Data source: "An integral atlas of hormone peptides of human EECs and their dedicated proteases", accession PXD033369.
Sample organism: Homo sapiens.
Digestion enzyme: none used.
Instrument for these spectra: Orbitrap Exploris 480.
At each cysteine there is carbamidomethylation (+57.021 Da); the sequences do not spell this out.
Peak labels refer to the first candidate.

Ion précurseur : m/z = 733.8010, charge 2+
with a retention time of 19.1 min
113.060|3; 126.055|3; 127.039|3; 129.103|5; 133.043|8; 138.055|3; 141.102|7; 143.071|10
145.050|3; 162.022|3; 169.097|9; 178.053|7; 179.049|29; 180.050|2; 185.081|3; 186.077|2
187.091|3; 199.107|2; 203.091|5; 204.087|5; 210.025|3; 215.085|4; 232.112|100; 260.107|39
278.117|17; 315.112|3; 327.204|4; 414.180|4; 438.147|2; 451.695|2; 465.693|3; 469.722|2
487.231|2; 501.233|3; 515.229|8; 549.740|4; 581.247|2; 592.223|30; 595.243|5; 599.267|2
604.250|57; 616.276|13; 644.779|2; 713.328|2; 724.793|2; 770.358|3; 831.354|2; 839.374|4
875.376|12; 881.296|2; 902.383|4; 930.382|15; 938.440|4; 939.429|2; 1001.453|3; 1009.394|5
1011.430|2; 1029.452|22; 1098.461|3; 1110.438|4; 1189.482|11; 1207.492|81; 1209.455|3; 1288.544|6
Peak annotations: y1 +C at 179.049, y2 +V at 278.117, y3 +C at 438.147, y5 +PG at 592.223, y7 +CE at 881.296, y8 +K at 1009.394, y9 +T at 1110.438, y10 +P at 1207.492, y10++ at 604.250, b2 +CV at 260.107, b7 at 875.376, b9 +PG at 1029.452, b9++ at 515.229, b10 +C at 1189.482, b10++ at 595.243, b11 +V at 1288.544, b11++ at 644.779, a1 at 133.043, a2 at 232.112, a9 at 1001.453, parent-H2O++ at 724.793, internal PT at 199.107, internal PGC at 315.112, internal PTK at 327.204, internal PGCV at 414.180, internal PTKC at 487.231, internal PTKCE at 616.276, internal PTKCEP at 713.328, y1 iso1 at 180.050
Candidates:
* CVPTKCEPGCVC - very strong, 99%
Molecular formula: C57H95N17O20S4 | Monoisotopic mass: 1465.5822 Da | Cleavages seen: 8 of 11 | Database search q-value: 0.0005 | From protein: Mucin-6 (MUC6, Q6W4X9) | Residues: 798-809 | Organism: Homo sapiens | Precursor neutral mass: 1465.587 Da | Order not shown by the fragments: C1-V2, C6-E7, P8-G9